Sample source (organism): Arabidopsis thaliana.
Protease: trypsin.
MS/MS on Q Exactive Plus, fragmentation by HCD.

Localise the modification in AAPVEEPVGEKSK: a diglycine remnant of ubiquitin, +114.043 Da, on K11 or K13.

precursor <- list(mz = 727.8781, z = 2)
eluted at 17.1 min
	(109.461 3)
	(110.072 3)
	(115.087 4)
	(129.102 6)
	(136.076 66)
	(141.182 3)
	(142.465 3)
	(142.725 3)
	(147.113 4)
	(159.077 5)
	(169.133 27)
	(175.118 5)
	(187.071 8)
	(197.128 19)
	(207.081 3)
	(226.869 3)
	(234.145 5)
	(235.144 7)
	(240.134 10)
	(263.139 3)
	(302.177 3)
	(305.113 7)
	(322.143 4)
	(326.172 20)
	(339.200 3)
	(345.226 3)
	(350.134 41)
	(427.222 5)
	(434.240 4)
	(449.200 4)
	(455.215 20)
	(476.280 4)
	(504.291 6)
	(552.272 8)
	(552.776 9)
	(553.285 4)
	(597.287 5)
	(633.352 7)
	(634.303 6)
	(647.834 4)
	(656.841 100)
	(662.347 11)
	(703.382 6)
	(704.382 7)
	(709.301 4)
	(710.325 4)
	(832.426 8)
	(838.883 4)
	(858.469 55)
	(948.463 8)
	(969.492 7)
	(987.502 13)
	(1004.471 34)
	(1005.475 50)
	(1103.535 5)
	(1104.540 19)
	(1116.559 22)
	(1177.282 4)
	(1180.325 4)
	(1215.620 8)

The modified site is K11, giving AAPVEEPVGEK(+114.04)SK. The ion evidence from y1 at 147.113 and y2 at 234.145 matches a modified K11 and not a modification on K13.

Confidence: 99%
Peak labels: 115.087 a2, 129.102 y1-H2O, 147.113 y1, 234.145 y2, 240.134 b3, 326.172 int. PVE, 339.200 b4, 455.215 int. PVEE, 476.280 y3, 597.287 b6, 647.834 y11-H2O^2, 656.841 y11^2, 662.347 y5, 832.426 b9-H2O, 858.469 y7, 969.492 y8-H2O, 987.502 y8, 1116.559 y9, 1215.620 y10